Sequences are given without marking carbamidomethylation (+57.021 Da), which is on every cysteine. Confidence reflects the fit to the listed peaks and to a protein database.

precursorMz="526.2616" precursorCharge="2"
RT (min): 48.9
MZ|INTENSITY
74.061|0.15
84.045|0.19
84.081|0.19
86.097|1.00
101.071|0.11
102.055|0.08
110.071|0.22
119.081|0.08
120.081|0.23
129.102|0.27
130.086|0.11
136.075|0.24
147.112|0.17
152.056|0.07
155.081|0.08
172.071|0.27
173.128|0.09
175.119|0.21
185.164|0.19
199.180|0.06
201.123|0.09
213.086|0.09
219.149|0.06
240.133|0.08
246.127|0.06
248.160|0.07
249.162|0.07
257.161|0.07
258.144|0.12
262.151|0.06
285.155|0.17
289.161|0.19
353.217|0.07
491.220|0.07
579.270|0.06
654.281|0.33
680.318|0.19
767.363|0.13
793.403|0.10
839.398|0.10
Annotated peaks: y1 175.12, y2 289.16, y4 491.22, y5 654.28, y6 767.36, b2 172.07, b3 285.16, a3 257.16, imm. L/I 86.10, imm. Y 136.08
Assignment: GNLIYSDNR 0.99
Modifications: none | Molecular formula: C44H70N14O16 | Calculated mass: 1050.5094 Da | Precursor error: -0.7 ppm | Matched intensity: 43% | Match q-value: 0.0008 | Source protein: Glutamate receptor ionotropic, NMDA 2A (Grin2a, P35436) | Protein positions: 939-947 | Protein's organism: Mus musculus | Observed mass: 1050.509 Da

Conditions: The material is from Mus musculus. Recorded for this sample: genotype: wild type. enzyme=trypsin. Acquired on Q Exactive Plus with HCD.